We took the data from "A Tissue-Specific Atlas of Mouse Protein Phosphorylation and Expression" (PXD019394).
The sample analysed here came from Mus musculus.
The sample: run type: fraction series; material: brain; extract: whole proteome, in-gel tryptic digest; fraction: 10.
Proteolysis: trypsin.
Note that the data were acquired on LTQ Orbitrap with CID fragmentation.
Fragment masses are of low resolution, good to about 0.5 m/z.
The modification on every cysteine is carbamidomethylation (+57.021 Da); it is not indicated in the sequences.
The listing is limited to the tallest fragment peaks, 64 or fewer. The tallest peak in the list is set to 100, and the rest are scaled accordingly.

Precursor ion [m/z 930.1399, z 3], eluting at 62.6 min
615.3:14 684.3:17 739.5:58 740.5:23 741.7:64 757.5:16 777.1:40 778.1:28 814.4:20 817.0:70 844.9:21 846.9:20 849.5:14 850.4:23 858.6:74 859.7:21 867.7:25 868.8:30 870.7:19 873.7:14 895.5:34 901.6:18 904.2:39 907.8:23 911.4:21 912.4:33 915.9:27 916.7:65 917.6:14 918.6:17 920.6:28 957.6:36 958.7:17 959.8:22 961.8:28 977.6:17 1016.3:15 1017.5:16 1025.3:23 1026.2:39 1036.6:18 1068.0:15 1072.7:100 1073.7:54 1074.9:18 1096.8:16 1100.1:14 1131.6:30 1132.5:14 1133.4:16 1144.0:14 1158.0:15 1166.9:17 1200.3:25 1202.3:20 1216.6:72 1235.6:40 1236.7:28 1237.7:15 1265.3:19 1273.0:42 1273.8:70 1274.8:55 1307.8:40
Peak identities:
757.5,y7
870.7,y8
957.6,y9
1072.7,y10
1235.6,y11
912.4,y16(2+)
1025.3,y18(2+)
741.7,b12(2+)
916.7,b15(2+)
1131.6,b19(2+)
1216.6,b21(2+)
1273.0,b22(2+)
958.7,y9+i
1073.7,y10+i
Candidates, best first:
1. IQFHN[+0.9840]VKPECLDAYN[+0.9840]SLTEAVLPK [35%]
2. IQ[+0.9840]FHNVKPECLDAYN[+0.9840]SLTEAVLPK [30%]
3. IQFHNVKPECLDAYN[+0.9840]SLTEAVLPK selected as M+1 [20%]
4. other [15%]